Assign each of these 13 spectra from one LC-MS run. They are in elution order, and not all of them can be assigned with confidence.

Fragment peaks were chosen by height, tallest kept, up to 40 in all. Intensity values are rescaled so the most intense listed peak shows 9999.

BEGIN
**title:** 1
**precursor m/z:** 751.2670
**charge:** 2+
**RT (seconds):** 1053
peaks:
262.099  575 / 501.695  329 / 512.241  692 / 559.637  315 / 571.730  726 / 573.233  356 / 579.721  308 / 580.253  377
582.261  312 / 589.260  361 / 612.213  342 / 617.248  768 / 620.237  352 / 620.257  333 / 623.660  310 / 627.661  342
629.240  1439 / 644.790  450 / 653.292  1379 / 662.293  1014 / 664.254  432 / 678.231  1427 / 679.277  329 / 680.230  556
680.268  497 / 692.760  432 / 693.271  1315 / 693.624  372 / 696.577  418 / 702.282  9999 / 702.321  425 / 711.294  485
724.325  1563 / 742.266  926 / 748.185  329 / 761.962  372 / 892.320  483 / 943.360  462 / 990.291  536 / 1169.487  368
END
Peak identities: 262.099 y2 | 512.241 y4 | 571.730 b10-H3PO4²⁺ | 579.721 y9-H2O²⁺ | 612.213 b10-NH3²⁺ | 617.248 y10²⁺ | 629.240 b11-H3PO4²⁺ | 678.231 b11²⁺ | 680.230 b6-H3PO4 | 702.282 p-H3PO4²⁺ | 724.325 y6 | 742.266 p-H2O²⁺ | 892.320 b8-H3PO4 | 990.291 b8
Peptide call: S[Phospho]TGRES[Phospho]PDHLDQ (60%) / ST[Phospho]GRES[Phospho]PDHLDQ (25%)
The fragments leave the site open.

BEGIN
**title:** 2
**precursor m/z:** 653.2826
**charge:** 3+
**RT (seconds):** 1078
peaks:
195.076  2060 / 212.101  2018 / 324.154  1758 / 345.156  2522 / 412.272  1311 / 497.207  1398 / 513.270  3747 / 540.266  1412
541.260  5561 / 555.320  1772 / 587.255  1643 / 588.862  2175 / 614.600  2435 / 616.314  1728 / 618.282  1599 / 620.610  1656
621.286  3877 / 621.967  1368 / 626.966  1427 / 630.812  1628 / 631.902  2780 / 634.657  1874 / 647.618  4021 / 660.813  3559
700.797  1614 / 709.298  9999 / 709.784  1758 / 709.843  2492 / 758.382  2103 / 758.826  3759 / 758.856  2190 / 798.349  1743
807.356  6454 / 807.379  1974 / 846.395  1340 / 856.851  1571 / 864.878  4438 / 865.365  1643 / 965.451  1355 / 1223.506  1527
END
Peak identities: 212.101 b2-H2O | 324.154 int(PPE) | 412.272 y3 | 497.207 y8²⁺ | 541.260 b5 | 621.286 b6-NH3 | 647.618 p-NH3³⁺ | 700.797 y12-NH3²⁺ | 709.298 y12²⁺ | 709.843 y13-H3PO4²⁺ | 758.382 y14-H3PO4²⁺ | 758.826 y13²⁺ | 798.349 y14-H2O²⁺ | 807.356 y14²⁺ | 846.395 b8-H2O | 864.878 y15²⁺ | 965.451 b9 | 1223.506 y10
Peptide call: TQDPVPPETPSDS[Phospho]DHKK (45%) / TQDPVPPETPS[Phospho]DSDHKK (40%)
The fragments leave the site open.

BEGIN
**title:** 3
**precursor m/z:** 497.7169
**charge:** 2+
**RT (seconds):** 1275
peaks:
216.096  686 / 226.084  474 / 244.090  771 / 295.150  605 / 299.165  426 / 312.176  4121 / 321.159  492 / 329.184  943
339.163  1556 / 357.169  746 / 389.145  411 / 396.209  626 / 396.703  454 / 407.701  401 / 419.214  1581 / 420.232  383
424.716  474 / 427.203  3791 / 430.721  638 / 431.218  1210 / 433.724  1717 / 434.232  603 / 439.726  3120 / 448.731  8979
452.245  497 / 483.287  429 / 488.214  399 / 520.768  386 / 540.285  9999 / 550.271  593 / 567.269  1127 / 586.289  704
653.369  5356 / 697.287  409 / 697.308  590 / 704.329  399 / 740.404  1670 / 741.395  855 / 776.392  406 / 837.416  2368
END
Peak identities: 244.090 b3-H3PO4 | 295.150 y2-NH3 | 312.176 y2 | 427.203 y3 | 448.731 p-H3PO4²⁺ | 540.285 y4 | 653.369 y5 | 740.404 y6
Peptide call: SS[Phospho]SILDHR (60%) / S[Phospho]SSILDHR (35%)
The fragments leave the site open.

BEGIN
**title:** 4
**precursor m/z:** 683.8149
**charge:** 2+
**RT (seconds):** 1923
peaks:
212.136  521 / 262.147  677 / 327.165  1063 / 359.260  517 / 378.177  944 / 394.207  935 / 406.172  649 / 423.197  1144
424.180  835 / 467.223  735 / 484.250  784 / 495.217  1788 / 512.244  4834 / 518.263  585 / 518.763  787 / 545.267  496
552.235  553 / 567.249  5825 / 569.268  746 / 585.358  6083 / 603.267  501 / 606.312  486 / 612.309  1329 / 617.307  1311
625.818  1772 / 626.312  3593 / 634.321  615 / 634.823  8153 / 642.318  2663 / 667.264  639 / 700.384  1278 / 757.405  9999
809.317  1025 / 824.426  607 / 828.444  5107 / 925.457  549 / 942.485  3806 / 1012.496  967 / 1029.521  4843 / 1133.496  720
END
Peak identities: 327.165 b4-H3PO4 | 359.260 y3 | 512.244 b6-H3PO4 | 569.268 b7-H3PO4 | 585.358 y5 | 606.312 y12-H3PO4²⁺ | 634.823 p-H3PO4²⁺ | 700.384 y6 | 757.405 y7 | 828.444 y8 | 925.457 y9-NH3 | 942.485 y9 | 1012.496 y10-NH3 | 1029.521 y10
Peptide call: GS[Phospho]LSNAGDPEIVK (99%)
PTMs: phosphorylation on S2; Explained intensity: 60%

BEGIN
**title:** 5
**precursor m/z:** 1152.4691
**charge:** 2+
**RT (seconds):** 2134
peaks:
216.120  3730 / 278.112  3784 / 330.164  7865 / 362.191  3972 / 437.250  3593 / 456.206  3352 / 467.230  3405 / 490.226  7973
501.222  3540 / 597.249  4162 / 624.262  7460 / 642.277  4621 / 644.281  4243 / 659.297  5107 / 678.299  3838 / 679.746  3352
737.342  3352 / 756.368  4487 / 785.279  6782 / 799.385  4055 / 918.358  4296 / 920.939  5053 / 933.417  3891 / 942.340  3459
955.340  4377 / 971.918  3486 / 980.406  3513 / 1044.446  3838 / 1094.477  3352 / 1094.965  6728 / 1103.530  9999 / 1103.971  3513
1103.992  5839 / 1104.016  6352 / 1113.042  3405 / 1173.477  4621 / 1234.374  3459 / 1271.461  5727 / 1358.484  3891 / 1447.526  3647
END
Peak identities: 330.164 b3 | 490.226 y4 | 642.277 b7-NH3 | 659.297 b7 | 679.746 y12²⁺ | 785.279 y7 | 1173.477 y11-H3PO4 | 1271.461 y11 | 1358.484 y12
Peptide call: TDLANGSLSSSPEEMS[Phospho]GAEEGR (90%)
PTMs: phosphorylation on S16; Explained intensity: 27%

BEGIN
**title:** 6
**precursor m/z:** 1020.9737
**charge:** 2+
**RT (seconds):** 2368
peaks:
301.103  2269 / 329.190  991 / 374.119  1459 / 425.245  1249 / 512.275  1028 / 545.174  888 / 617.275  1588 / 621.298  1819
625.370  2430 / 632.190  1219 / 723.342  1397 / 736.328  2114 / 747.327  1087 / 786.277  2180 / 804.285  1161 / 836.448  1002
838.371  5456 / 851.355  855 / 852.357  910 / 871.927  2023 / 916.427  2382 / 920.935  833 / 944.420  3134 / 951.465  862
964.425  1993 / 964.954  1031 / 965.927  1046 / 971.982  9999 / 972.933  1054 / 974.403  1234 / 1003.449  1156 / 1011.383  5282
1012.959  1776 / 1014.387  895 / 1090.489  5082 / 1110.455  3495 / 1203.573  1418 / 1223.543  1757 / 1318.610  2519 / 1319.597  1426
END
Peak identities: 374.119 int(EDE) | 512.275 b5-H3PO4 | 617.275 y5 | 625.370 b6-H3PO4 | 723.342 b6 | 838.371 b7 | 871.927 y16-H3PO4²⁺ | 916.427 y8 | 951.465 b8 | 964.425 y17²⁺ | 971.982 p-H3PO4²⁺ | 1003.449 y9 | 1090.489 y10 | 1203.573 y11 | 1318.610 y12
Peptide call: LSKS[Phospho]NIDISSGLEDEEPK (90%) / LS[Phospho]KSNIDISSGLEDEEPK (5%)
The fragments leave the site open.
PTMs: phosphorylation on S4; Explained intensity: 50%

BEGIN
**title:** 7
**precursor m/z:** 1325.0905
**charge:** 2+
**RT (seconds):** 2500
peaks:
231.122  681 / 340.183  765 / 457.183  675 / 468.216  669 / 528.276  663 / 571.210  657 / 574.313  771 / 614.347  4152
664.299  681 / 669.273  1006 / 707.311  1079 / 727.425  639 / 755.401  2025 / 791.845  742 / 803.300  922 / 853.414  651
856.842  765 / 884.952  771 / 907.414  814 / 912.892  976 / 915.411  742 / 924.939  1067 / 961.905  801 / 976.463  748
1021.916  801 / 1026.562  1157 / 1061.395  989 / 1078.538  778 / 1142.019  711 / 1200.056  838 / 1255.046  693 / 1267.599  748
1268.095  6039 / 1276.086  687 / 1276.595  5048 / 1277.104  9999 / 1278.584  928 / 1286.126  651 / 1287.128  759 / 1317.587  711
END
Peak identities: 614.347 y5 | 727.425 y6 | 912.892 b16-H3PO4²⁺ | 961.905 b16²⁺
Peptide call: T[Phospho]PEEMKHSQSMIEDAQLPLEQK (50%) / TPEEMKHS[Phospho]QSMIEDAQLPLEQK (5%) / TPEEMKHSQS[Phospho]MIEDAQLPLEQK (5%)
The fragments leave the site open.

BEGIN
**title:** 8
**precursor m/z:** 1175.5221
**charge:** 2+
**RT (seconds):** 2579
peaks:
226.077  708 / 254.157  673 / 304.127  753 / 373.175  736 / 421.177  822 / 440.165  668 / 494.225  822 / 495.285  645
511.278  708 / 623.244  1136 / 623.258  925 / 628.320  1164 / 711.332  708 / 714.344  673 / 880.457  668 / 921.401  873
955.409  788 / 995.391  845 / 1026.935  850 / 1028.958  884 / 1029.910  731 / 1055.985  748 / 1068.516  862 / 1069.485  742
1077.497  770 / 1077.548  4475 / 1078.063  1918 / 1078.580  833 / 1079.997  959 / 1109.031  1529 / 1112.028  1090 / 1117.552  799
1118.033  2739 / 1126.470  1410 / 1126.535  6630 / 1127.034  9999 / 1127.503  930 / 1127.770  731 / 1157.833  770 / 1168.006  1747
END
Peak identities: 254.157 b2 | 623.258 y5 | 1126.535 p-H3PO4²⁺ | 1127.034 p-H3PO4²⁺ isotope
Peptide call: RPPS[Phospho]PDVIVLSDNEQPSS[Phospho]PR (40%) / RPPS[Phospho]PDVIVLSDNEQPS[Phospho]SPR (10%)
The fragments leave the site open.

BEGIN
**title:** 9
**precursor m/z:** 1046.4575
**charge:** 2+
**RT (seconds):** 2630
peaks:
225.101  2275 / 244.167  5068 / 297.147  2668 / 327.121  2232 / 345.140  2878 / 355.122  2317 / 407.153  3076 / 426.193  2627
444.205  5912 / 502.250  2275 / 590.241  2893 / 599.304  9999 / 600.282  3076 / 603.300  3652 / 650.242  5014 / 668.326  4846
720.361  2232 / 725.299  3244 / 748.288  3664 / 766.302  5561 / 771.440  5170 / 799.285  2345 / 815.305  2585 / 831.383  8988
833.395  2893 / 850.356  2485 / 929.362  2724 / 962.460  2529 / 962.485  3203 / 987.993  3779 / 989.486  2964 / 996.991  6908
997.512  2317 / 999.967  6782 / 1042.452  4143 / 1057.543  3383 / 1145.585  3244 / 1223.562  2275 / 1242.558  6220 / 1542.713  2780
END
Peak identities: 244.167 y2 | 345.140 int(TNE) | 407.153 int(NEY) | 426.193 b4-H2O | 444.205 b4 | 502.250 y4 | 590.241 b5-NH3 | 599.304 y5 | 668.326 y6-H3PO4 | 748.288 y6-H2O | 766.302 y6 | 831.383 y7-H3PO4 | 850.356 b7 | 929.362 y7 | 1042.452 y8 | 1057.543 y9-H3PO4 | 1242.558 y10
Peptide call: VTNEYNESLLYS[Phospho]PEEPK (99%)
PTMs: phosphorylation on S12; Explained intensity: 50%

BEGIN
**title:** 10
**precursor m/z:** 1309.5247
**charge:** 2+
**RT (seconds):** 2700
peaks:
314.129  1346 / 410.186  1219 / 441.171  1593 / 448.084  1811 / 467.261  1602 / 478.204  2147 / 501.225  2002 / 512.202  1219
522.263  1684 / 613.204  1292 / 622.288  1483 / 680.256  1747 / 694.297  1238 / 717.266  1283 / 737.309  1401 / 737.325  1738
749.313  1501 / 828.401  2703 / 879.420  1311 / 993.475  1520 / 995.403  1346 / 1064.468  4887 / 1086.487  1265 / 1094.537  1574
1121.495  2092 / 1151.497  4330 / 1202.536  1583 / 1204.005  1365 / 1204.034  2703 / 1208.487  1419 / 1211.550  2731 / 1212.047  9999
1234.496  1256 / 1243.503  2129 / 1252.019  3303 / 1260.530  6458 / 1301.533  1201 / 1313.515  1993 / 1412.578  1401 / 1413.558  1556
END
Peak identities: 448.084 b3 | 478.204 b4-H3PO4 | 737.325 y7 | 995.403 b9-H3PO4 | 1064.468 y10 | 1151.497 y11 | 1260.530 p-H3PO4²⁺ | 1412.578 y13
Peptide call: S[Phospho]LS[Phospho]KSDSDLLTC[Carbamidomethyl]SPTEDATMGSR (45%) / S[Phospho]LSKS[Phospho]DSDLLTC[Carbamidomethyl]SPTEDATMGSR (20%) / S[Phospho]LSKSDS[Phospho]DLLTC[Carbamidomethyl]SPTEDATMGSR (10%) / SLS[Phospho]KS[Phospho]DSDLLTC[Carbamidomethyl]SPTEDATMGSR (5%)
The fragments leave the site open.

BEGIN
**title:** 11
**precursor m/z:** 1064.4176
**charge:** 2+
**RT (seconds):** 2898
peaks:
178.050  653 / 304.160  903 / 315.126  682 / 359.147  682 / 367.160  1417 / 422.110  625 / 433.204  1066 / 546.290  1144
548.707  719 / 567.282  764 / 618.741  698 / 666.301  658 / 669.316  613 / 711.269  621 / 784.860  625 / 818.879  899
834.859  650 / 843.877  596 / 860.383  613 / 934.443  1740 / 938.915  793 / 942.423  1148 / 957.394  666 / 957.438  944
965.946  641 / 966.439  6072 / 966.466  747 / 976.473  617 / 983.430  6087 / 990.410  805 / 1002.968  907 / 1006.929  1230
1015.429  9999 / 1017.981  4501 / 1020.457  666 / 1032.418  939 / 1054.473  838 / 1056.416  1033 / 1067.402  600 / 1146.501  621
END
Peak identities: 304.160 y2 | 433.204 y3 | 546.290 y4 | 548.707 b9-H3PO4²⁺ | 669.316 y10²⁺ | 1015.429 p-H3PO4²⁺ | 1032.418 p-CH4SO²⁺
Peptide call: S[Phospho]LDS[Phospho]LDKC[Carbamidomethyl]DM[Oxidation]QILEER (90%)
PTMs: phosphorylation on S1, phosphorylation on S4, carbamidomethylation on C8 and oxidation on M10; Explained intensity: 27%

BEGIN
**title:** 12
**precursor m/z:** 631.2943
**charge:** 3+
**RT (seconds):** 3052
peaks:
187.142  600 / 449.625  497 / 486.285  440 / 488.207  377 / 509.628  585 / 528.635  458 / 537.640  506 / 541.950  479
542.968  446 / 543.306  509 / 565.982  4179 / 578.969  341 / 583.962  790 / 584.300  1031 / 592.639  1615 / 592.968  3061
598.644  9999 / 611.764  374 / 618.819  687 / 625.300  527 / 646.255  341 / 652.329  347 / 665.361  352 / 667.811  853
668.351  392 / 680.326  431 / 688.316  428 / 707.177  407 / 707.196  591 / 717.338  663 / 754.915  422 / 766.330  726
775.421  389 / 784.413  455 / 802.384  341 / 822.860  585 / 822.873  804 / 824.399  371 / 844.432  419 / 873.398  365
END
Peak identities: 486.285 y12³⁺ | 541.950 y13³⁺ | 598.644 p-H3PO4³⁺ | 625.300 p-H2O³⁺ | 667.811 b11-H3PO4²⁺ | 707.177 b5 | 717.338 b12-H3PO4²⁺ | 766.330 b12²⁺ | 822.873 b13²⁺ | 824.399 b14-H3PO4²⁺ | 873.398 b14²⁺
Peptide call: S[Phospho]TS[Phospho]RDRLDDIIVLTK (35%) / S[Phospho]T[Phospho]SRDRLDDIIVLTK (15%) / ST[Phospho]S[Phospho]RDRLDDIIVLTK (15%) / NSKVES[Phospho]STRNNFMGLK (5%)

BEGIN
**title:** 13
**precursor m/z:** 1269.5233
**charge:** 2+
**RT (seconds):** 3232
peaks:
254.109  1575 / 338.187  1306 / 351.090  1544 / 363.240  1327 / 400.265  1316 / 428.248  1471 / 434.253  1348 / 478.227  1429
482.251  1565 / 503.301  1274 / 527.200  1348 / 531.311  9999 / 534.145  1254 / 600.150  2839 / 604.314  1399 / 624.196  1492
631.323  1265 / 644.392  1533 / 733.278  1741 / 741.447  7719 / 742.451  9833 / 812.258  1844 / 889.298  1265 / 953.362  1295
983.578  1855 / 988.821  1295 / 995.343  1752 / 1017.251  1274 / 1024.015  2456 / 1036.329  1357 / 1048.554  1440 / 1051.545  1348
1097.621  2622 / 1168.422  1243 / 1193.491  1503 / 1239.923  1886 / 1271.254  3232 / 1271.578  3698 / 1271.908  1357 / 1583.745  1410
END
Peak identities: 434.253 y4 | 531.311 y5 | 644.392 y6 | 741.447 y7 | 983.578 y9 | 995.343 b9-H2O | 1097.621 y10
Peptide call: NC[Carbamidomethyl]SGTFC[Carbamidomethyl]DAC[Carbamidomethyl]S[Phospho]TNELPLPSSIK (30%) / NC[Carbamidomethyl]S[Phospho]GTFC[Carbamidomethyl]DAC[Carbamidomethyl]STNELPLPSSIK (30%) / NC[Carbamidomethyl]SGT[Phospho]FC[Carbamidomethyl]DAC[Carbamidomethyl]STNELPLPSSIK (20%) / NC[Carbamidomethyl]SGTFC[Carbamidomethyl]DAC[Carbamidomethyl]ST[Phospho]NELPLPSSIK (5%)
The fragments leave the site open.

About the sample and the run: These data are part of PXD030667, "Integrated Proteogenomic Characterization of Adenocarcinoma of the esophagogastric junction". Sample source (organism): Homo sapiens. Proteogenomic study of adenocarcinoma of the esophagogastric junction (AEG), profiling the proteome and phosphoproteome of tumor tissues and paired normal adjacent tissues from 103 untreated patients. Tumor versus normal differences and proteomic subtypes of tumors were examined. enzyme=trypsin. Analysis was carried out on autoflex.